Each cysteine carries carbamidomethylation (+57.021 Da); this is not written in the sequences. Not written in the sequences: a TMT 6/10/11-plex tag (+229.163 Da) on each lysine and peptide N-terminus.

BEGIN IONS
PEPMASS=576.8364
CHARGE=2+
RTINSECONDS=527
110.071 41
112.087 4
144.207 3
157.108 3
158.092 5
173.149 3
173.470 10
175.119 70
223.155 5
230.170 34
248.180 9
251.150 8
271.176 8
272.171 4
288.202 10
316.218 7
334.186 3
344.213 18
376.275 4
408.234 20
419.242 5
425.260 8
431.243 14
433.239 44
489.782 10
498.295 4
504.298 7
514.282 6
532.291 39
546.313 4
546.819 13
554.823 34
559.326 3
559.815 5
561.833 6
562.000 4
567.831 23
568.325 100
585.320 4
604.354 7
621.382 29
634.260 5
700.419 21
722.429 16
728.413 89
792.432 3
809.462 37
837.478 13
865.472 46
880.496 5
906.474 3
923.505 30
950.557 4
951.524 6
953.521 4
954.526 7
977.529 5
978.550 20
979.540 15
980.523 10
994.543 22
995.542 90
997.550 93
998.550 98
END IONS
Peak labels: {"y1": 175.119, "y2": 288.202, "y3": 425.260, "y5": 621.382, "y6": 722.429, "y7": 809.462, "b1": 344.213, "b2": 431.243, "b3": 532.291, "b5": 728.413, "b6": 865.472, "b6^2": 433.239, "b7": 978.550, "b7^2": 489.782, "y1-H2O": 157.108, "y1-NH3": 158.092, "y2-NH3": 271.176, "y3-NH3": 408.234, "y5-NH3": 604.354, "y7-NH3": 792.432, "b3-H2O": 514.282, "a1": 316.218, "a3": 504.298, "a5": 700.419, "a6": 837.478, "a7": 950.557, "parent-H2O^2": 567.831, "parent-NH3^2": 568.325, "internal HL-CO": 223.155, "internal HL": 251.150, "internal PVH": 334.186, "imm. H": 110.071, "imm. R-NH3": 112.087, "intact tag": 230.170}
Peptide call: NSTPVHLR
P(correct): 99%
Mods: only the fixed ones | Calculated mass: 1151.6614 Da | Error: -2.7 ppm | Intensity explained: 60% | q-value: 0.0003 | Protein's organism: Chaetomium thermophilum

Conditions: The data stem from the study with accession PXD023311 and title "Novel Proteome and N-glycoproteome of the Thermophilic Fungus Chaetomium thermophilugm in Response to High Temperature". The sample material stems from Thermochaetoides thermophila. Experimental condition: strain: CGMCC 3.17990; material: mycelium; medium: CCM medium; time: 3 days growth; temperature: 30, 50 and 55 °C mixed in one TMT set; fraction: 13. The protein sample was treated with trypsin for digestion. The peptide ions were fragmented by HCD; the mass spectrometer was Q Exactive Plus.